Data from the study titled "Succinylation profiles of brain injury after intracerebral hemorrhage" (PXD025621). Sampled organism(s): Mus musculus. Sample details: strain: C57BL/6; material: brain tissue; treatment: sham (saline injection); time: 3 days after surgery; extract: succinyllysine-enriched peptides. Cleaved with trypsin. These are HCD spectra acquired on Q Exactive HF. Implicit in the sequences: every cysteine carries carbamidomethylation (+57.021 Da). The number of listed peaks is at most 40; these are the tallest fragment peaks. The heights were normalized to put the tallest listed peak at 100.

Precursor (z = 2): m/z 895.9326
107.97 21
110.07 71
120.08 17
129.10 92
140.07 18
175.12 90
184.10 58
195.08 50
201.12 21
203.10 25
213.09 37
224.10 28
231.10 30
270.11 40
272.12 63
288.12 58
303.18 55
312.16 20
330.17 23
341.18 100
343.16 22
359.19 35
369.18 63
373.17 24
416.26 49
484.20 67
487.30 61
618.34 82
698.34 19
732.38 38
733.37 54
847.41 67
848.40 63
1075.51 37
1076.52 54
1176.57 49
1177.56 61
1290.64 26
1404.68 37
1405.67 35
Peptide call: ETGVDLTK[Succinyl]DNMALQR - very strong
Elemental formula: C73H123N21O29S | Backbone bonds with an ion: 12 of 14 | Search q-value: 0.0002 | Taxon: Mus musculus | Neutral mass: 1789.851 Da | Residues the ladder does not order: E1-T2, D5-L6
Annotated peaks: y1 = 175.12; a2 = 203.10; b2-18 = 213.09; b2 = 231.10; b3-18 = 270.11; int. GVD = 272.12; b3 = 288.12; y2 = 303.18; int. TK[Succinyl]-18 = 312.16; int. TK[Succinyl] = 330.17; b4-18 = 369.18; int. TGVD = 373.17; y3 = 416.26; b5-18 = 484.20; y4 = 487.30; y5 = 618.34; b7-18 = 698.34; y6 = 732.38; y7 = 847.41; y8 = 1075.51; y9 = 1176.57; y11 = 1404.68